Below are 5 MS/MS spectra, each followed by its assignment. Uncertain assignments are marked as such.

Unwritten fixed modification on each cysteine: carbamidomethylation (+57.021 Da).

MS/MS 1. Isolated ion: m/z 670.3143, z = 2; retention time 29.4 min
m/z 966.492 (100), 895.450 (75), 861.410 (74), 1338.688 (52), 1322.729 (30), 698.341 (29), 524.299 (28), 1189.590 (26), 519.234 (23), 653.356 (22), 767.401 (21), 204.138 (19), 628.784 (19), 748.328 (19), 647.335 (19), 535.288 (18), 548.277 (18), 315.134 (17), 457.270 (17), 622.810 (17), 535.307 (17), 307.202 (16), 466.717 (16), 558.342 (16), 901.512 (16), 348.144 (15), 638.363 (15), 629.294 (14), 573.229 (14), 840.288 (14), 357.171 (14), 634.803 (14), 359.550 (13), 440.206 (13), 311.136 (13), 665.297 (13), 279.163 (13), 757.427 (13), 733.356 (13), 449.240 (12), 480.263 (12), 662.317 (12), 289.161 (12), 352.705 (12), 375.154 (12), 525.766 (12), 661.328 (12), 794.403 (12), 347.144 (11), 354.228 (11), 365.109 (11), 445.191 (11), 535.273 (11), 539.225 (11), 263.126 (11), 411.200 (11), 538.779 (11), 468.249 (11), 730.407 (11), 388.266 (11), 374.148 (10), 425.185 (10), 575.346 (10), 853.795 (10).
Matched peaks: nothing assigned
Plausible peptides: no reliable match
Neutral mass: 1338.614 Da

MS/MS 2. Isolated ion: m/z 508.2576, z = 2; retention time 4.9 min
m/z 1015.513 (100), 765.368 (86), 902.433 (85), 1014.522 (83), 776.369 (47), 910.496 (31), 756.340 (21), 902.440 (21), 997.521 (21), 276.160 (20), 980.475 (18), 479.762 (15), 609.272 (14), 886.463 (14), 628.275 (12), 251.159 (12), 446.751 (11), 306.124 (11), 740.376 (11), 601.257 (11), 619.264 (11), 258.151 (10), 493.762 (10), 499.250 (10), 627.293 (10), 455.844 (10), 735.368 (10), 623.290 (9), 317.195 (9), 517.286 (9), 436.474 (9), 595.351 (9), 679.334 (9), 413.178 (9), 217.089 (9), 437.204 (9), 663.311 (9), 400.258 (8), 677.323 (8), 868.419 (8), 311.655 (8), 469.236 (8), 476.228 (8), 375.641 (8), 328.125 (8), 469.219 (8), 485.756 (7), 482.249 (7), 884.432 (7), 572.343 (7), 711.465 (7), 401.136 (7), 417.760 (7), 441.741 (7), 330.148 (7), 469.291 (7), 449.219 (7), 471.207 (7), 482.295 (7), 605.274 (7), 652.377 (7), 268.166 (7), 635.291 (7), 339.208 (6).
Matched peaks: nothing assigned
Plausible peptides: unknown
Neutral mass: 1014.501 Da

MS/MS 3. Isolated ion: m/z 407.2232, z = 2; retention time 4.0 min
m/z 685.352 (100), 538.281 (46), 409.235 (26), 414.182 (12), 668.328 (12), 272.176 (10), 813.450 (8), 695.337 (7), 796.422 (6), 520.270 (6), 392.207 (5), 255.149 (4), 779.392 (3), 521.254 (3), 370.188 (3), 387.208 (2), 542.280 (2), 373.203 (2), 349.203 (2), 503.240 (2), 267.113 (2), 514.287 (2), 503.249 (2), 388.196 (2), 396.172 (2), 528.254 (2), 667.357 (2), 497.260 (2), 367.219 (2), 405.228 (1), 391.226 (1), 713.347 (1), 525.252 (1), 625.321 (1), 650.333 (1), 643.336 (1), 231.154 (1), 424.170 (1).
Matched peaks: nothing assigned
Plausible peptides: none found
Neutral mass: 812.432 Da

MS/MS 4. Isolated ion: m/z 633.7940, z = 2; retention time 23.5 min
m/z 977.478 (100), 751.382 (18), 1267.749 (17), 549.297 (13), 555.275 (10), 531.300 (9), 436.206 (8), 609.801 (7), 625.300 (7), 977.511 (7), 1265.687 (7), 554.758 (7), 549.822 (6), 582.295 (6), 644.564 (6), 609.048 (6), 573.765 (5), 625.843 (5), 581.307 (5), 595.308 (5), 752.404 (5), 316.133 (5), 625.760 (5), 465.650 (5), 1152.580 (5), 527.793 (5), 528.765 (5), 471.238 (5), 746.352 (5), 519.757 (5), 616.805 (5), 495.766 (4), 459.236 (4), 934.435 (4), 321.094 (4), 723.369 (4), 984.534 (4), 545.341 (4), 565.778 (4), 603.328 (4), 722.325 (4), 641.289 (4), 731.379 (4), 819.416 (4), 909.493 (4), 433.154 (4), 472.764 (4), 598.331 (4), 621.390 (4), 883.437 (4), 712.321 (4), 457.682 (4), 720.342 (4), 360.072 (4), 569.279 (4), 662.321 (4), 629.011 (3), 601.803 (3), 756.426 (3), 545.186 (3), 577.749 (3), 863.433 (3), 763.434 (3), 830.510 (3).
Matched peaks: [(751.382, "y6"), (977.478, "y8 +PE"), (554.758, "y9²⁺ +M")]
Plausible peptides: {"SAMPEGYVQER": "35%"}
Neutral mass: 1265.573 Da

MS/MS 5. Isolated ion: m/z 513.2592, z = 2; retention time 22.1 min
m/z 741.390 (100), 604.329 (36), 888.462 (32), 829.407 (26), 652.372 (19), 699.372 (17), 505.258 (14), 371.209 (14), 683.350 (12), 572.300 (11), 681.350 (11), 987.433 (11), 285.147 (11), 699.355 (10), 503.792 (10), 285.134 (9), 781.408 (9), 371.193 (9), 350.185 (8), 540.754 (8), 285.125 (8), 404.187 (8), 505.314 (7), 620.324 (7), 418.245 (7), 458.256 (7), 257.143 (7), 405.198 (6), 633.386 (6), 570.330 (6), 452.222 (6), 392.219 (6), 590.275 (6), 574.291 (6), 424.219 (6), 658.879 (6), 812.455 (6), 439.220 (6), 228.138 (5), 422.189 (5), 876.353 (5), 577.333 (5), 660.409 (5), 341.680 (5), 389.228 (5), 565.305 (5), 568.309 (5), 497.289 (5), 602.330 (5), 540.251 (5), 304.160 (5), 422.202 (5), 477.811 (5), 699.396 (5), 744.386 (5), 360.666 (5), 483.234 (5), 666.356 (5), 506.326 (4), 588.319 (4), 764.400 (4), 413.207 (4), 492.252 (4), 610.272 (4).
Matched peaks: [(418.245, "y4"), (604.329, "y5 +W"), (741.390, "y6 +H"), (371.193, "y6²⁺"), (888.462, "y7 +F"), (285.134, "b2 +HF"), (422.189, "b3 +H"), (404.187, "b3-H2O"), (590.275, "b4-H2O"), (257.143, "a2")]
Plausible peptides: {"HFHWSVGR": "60%"}
Neutral mass: 1024.504 Da

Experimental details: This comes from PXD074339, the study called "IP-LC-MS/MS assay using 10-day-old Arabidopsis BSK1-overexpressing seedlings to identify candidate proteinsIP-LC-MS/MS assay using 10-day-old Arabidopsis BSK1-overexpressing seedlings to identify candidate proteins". Sample from Arabidopsis thaliana. Sample conditions: material: seedlings; time: 10 days; extract: anti-GFP immunoprecipitation. The proteins were cleaved with trypsin. Run on timsTOF Pro, fragmented with CID.